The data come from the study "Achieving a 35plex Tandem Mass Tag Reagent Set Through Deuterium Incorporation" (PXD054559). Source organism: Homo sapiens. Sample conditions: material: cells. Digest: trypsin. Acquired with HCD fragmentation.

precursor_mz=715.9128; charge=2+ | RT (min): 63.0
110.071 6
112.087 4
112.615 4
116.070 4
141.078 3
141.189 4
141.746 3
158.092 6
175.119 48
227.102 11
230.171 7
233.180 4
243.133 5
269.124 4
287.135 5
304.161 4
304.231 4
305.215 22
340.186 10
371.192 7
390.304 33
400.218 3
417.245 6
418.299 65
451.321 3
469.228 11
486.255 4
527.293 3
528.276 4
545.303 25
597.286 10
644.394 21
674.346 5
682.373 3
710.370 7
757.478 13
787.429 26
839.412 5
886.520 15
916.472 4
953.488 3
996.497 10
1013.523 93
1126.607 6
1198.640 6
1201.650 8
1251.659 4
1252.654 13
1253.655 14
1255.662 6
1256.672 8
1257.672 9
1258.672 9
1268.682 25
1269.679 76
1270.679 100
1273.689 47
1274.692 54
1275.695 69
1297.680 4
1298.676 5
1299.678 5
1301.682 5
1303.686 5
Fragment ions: y1 at 175.12, y2 at 304.16, y3 at 417.25, y4 at 545.30, y5 at 674.35, y6 at 787.43, y7 at 916.47, y8 at 1013.52, b1 at 418.30, b3 at 644.39, b4 at 757.48, b5 at 886.52, y1-17 at 158.09, y2-17 at 287.14, y3-17 at 400.22, y4-18 at 527.29, y4-17 at 528.28, y8-17 at 996.50, a1 at 390.30, internal PEL at 340.19, internal LEQ at 371.19, internal PELE at 469.23, internal PELEQ at 597.29, internal PELEQL at 710.37, imm(R-17) at 112.09, intact tag at 305.22
Peptide: (+304.21)-LPELEQLER - high
Mods: a TMTpro tag on the N-terminus | Theoretical neutral mass: 1429.8101 Da | Error: +0.6 ppm | Bond coverage: 8 of 8 | Organism: Homo sapiens | Observed mass: 1429.811 Da